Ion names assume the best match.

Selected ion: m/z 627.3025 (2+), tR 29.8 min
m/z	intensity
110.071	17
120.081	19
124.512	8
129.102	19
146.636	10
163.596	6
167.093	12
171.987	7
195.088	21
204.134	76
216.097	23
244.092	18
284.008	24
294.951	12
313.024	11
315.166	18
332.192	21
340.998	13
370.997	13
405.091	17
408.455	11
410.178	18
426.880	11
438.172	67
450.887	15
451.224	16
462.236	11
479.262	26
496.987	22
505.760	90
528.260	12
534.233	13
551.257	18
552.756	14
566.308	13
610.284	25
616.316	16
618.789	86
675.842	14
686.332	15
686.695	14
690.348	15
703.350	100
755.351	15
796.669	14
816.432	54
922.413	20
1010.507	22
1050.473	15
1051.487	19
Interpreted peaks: 703.350: y6, 505.760: y9^2, 618.789: precursor-NH3^2, 204.134: y2, 438.172: b4, 816.432: y7, 479.262: y4, 216.097: a2, 1010.507: y9, 332.192: y3, 195.088: internal GH, 922.413: b8, 120.081: imm(F), 129.102: y1-H2O, 244.092: b2, 551.257: b5, 410.178: a4, 315.166: y3-NH3, 110.071: imm(H), 616.316: y5, 1050.473: b9, 534.233: b5-NH3, 167.093: internal GH-CO, 462.236: y4-NH3
Suggested sequence: NEGHISHFQGK (confidence 99%)
Molecular formula: C54H80N18O17
Theoretical neutral mass: 1252.5949 Da
Precursor mass error: -3.5 ppm
Bond coverage: 7 of 10
Source protein: Neural cell adhesion molecule L1-like protein (CHL1, O00533)
Location: 96-106
Protein's organism: Homo sapiens
Observed mass: 1252.590 Da

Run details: The analysed material came from Homo sapiens. Fragmentation used: HCD.